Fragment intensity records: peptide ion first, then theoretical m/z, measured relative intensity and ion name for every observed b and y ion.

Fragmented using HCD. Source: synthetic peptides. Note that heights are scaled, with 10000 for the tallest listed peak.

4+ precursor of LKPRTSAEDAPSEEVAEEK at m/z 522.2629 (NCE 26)
535.285: 10000 (b10(2+))
476.235: 6802 (y4)
575.304: 4900 (y5)
704.346: 4500 (y6)
756.370: 4500 (b14(2+))
691.849: 4099 (b13(2+))
509.240: 2600 (y9(2+))
627.328: 2600 (b12(2+))
499.767: 2400 (b9(2+))
276.155: 1600 (y2)
920.421: 1600 (y8)
833.389: 1500 (y7)
242.186: 1200 (b2)
405.198: 1100 (y3)
583.812: 1000 (b11(2+))
1069.564: 1000 (b10)
288.155: 900 (y5(2+))
147.113: 600 (y1)
998.527: 500 (b9)
1017.474: 500 (y9)
504.583: 300 (b14(3+))
805.905: 300 (b15(2+))
461.569: 200 (b13(3+))
658.320: 200 (y18(3+))
417.198: 100 (y7(2+))
418.554: 100 (b12(3+))
442.253: 100 (b8(2+))

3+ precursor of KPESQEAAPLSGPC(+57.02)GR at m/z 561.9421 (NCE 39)
633.277: 10000 (y6)
843.414: 4399 (y8)
546.245: 3401 (y5)
841.405: 3401 (b8)
746.361: 3201 (y7)
699.331: 2800 (b6)
770.368: 2300 (b7)
489.224: 1899 (y4)
570.288: 1300 (b5)
175.119: 800 (y1)
226.155: 800 (b2)
245.116: 700 (y4(2+))
392.171: 700 (y3)
232.140: 600 (y2)
355.198: 600 (b3)
350.169: 400 (b6(2+))
422.211: 400 (y8(2+))
273.626: 300 (y5(2+))
385.688: 300 (b7(2+))
914.451: 300 (y9)
285.648: 100 (b5(2+))

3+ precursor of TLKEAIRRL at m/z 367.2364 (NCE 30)
443.285: 10000 (y7(2+))
499.827: 2600 (y8(2+))
379.238: 1300 (y6(2+))
314.716: 800 (y5(2+))
215.139: 200 (b2)

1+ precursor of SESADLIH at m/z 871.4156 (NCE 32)
156.077: 10000 (y1)
490.178: 5801 (b5)
269.161: 4299 (y2)
603.262: 3401 (b6)
217.082: 1801 (b2)
382.245: 1400 (y3)
655.341: 1000 (y6)
304.114: 900 (b3)
497.272: 900 (y4)
716.346: 900 (b7)

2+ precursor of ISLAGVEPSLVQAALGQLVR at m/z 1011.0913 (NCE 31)
1351.806: 10000 (y13)
1480.848: 3601 (y14)
955.568: 2300 (y9)
1054.637: 1600 (y10)
1636.938: 1300 (y16)
572.352: 1200 (y5)
827.510: 1200 (y8)
201.123: 1000 (b2)
756.473: 1000 (y7)
175.119: 800 (y1)
685.436: 700 (y6)
314.207: 600 (b3)
676.406: 600 (y13(2+))
1167.721: 600 (y11)
1254.753: 600 (y12)
442.266: 400 (b5)
1579.917: 400 (y15)
385.245: 300 (b4)
387.271: 300 (y3)
790.462: 300 (y15(2+))
1707.975: 300 (y17)
274.187: 200 (y2)
515.330: 200 (y4)
541.334: 200 (b6)
670.377: 200 (b7)

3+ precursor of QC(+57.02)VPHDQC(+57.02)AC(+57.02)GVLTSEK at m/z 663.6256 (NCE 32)
733.409: 10000 (y7)
577.319: 9199 (y5)
893.440: 8599 (y8)
464.235: 8198 (y4)
801.356: 6401 (y14(2+))
147.113: 6001 (y1)
363.187: 5400 (y3)
964.477: 4600 (y9)
752.830: 3201 (y13(2+))
289.096: 2800 (b2)
276.155: 2400 (y2)
1124.507: 2400 (y10)
676.388: 2000 (y6)
737.304: 1400 (b6)
850.890: 1400 (y15(2+))
388.165: 1200 (b3)
447.223: 1200 (y8(2+))
433.185: 1000 (b7(2+))
1367.593: 1000 (y12)
865.362: 800 (b7)
1025.393: 800 (b8)
930.906: 600 (y16(2+))
1252.566: 600 (y11)

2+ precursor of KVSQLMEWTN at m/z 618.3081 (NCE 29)
133.061: 10000 (y1)
234.108: 5801 (y2)
816.428: 4199 (b7)
1002.508: 3401 (b8)
1103.555: 2500 (b9)
687.386: 2300 (b6)
420.188: 1400 (y3)
556.345: 1100 (b5)
552.281: 900 (b9(2+))
549.230: 600 (y4)
228.171: 500 (b2)
315.203: 300 (b3)
443.261: 300 (b4)
501.758: 300 (b8(2+))

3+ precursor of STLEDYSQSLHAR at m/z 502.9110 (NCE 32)
583.331: 10000 (y5)
798.422: 8701 (y7)
383.215: 7402 (y3)
603.281: 6899 (y10(2+))
189.087: 6802 (b2)
538.760: 6602 (y9(2+))
481.246: 4900 (y8(2+))
711.390: 4900 (y6)
246.156: 4399 (y2)
399.714: 4199 (y7(2+))
496.299: 3601 (y4)
1076.512: 3301 (y9)
659.823: 3101 (y11(2+))
961.485: 2200 (y8)
175.119: 2100 (y1)
1205.555: 800 (y10)
356.198: 700 (y6(2+))
192.111: 500 (y3(2+))
292.169: 500 (y5(2+))
302.171: 400 (b3)
248.653: 200 (y4(2+))
431.214: 200 (b4)
546.241: 100 (b5)

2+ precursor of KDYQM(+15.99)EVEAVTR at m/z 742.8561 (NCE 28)
446.272: 10000 (y4)
803.426: 10000 (y7)
950.461: 10000 (y8)
575.315: 7500 (y5)
674.383: 7500 (y6)
175.119: 5000 (y1)
244.129: 5000 (b2)
276.167: 5000 (y2)
407.193: 5000 (b3)
1078.520: 5000 (y9)
1241.583: 5000 (y10)
1356.610: 5000 (y11)
375.235: 2500 (y3)
621.295: 2500 (y10(2+))
1039.440: 2500 (b8)

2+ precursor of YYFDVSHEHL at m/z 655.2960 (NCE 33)
983.458: 10000 (y8)
836.390: 5298 (y7)
327.134: 4900 (b2)
622.294: 3999 (y5)
269.161: 3501 (y2)
721.363: 3201 (y6)
535.262: 2600 (y4)
1146.521: 2400 (y9)
492.233: 1801 (y8(2+))
398.203: 1000 (y3)
132.102: 700 (y1)
573.764: 600 (y9(2+))
1041.431: 500 (b8)

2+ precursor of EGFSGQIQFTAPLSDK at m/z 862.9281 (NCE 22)
559.309: 10000 (y5)
1006.520: 6201 (y9)
878.462: 5298 (y8)
630.346: 3899 (y6)
731.393: 3401 (y7)
1119.604: 3000 (y10)
719.336: 2800 (b7)
1166.548: 2200 (b11)
349.172: 1801 (y3)
847.394: 1801 (b8)
560.306: 1700 (y10(2+))
606.252: 1500 (b6)
696.362: 1300 (y13(2+))
1304.684: 1300 (y12)
1095.510: 1200 (b10)
769.896: 1100 (y14(2+))
994.463: 1100 (b9)
262.140: 700 (y2)
421.172: 700 (b4)
1391.717: 700 (y13)
334.140: 600 (b3)
1247.663: 600 (y11)
478.193: 400 (b5)
1376.684: 400 (b13)
147.113: 300 (y1)
652.846: 300 (y12(2+))
798.407: 300 (y15(2+))
187.071: 200 (b2)
462.256: 200 (y4)
1463.717: 200 (b14)
624.335: 100 (y11(2+))
1578.743: 100 (b15)